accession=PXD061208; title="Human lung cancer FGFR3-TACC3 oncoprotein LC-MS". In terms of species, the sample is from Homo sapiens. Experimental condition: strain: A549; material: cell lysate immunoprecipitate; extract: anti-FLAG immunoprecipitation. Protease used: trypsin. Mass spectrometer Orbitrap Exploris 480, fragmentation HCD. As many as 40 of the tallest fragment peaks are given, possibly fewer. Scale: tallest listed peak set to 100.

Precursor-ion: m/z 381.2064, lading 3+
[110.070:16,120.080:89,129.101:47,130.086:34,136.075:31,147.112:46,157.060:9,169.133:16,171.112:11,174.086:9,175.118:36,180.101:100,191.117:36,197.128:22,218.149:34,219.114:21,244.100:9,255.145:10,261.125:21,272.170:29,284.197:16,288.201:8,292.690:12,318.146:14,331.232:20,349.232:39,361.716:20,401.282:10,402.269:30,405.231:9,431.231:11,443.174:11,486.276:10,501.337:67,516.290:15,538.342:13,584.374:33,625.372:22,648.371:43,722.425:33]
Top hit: AFNSPSHLIR
Match probability: 99%
PTMs: none; Theoretical neutral mass: 1140.6040 Da; Precursor error: -5.8 ppm; From protein: Zinc finger protein 320 (ZNF320, A2RRD8); Residues: 449-458; Protein's organism: Homo sapiens
Peak annotations: 110.070 imm. H | 120.080 imm. F | 175.118 y1 | 191.117 a2 | 219.114 b2 | 288.201 y2 | 361.716 y6++ | 401.282 y3 | 405.231 y7++ | 538.342 y4 | 625.372 y5 | 722.425 y6
Probably mixed in: LM(+15.99)VALAK (2+), giving 147.112 y1 | 218.149 y2 | 261.125 b2 | 331.232 y3 | 402.269 y4 | 431.231 b4 | 501.337 y5 | 648.371 y6